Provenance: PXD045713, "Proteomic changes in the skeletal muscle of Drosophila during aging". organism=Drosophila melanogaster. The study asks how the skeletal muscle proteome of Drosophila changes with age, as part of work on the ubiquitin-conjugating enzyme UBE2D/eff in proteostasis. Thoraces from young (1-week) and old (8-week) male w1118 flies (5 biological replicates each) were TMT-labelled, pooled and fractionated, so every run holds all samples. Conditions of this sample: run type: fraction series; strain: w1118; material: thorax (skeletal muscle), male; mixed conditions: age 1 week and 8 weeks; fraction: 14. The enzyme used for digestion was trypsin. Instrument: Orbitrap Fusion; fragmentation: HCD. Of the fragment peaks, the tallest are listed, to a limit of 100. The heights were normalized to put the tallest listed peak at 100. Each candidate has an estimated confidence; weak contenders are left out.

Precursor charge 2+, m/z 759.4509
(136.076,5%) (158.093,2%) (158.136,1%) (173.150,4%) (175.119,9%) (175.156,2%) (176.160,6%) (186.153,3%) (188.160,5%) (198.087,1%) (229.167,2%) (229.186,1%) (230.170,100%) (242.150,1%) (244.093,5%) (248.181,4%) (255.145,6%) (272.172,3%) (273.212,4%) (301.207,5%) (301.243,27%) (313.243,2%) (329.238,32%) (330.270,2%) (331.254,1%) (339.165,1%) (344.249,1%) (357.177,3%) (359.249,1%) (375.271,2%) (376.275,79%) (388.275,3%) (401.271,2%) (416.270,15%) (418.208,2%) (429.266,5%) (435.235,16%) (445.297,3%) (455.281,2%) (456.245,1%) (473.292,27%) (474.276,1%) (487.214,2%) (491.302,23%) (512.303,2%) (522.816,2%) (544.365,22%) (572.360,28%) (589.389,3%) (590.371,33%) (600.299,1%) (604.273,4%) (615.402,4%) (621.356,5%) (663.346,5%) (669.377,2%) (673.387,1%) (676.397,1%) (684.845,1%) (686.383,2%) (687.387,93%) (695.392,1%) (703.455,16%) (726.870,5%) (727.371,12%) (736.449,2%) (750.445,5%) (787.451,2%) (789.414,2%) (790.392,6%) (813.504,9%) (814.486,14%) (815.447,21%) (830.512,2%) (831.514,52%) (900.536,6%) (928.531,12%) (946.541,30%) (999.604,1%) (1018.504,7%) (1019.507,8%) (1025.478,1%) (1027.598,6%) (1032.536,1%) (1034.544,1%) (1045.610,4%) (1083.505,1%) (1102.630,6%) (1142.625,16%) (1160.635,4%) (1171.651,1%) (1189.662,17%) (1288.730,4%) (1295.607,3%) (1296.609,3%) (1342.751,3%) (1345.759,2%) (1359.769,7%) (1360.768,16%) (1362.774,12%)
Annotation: intact tag 230.170, b(5) 687.387, y(1) 376.275, y(5) 831.514, y(3) 590.371, b(1) 329.238, y(6) 946.541, b(4) 572.360, b(3) 473.292, a(1) 301.243, y(2) 491.302, a(4) 544.365, b(6) 815.447, y(9) 1189.662, b(9) 1142.625, y(4) 703.455, b(2) 416.270, y(5)-NH3 814.486, b(7) 928.531, y(5)-H2O 813.504, a(7) 900.536, y(8) 1102.630, b(8) 1027.598, DQ internal 244.093, prec-H2O^2 750.445, y(7) 1045.610, a(2) 388.275, DQI internal 357.177, a(3) 445.297, a(6) 787.451, b(5)-H2O 669.377, b(3)-H2O 455.281, y(1)-NH3 359.249, VDQI internal 456.245, y(2)-NH3 474.276, y(9)-H2O 1171.651, a(8) 999.604, QI internal 242.150
First choice: [TMT6plex]-VSGVDQIVDK[TMT6plex]
Probability: 99%
Other candidates: none
Modified residues: a TMT 6/10/11-plex tag on the N-terminus and a TMT 6/10/11-plex tag on K10; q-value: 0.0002; Observed mass: 1516.887 Da; Order not fixed by the main ion series: none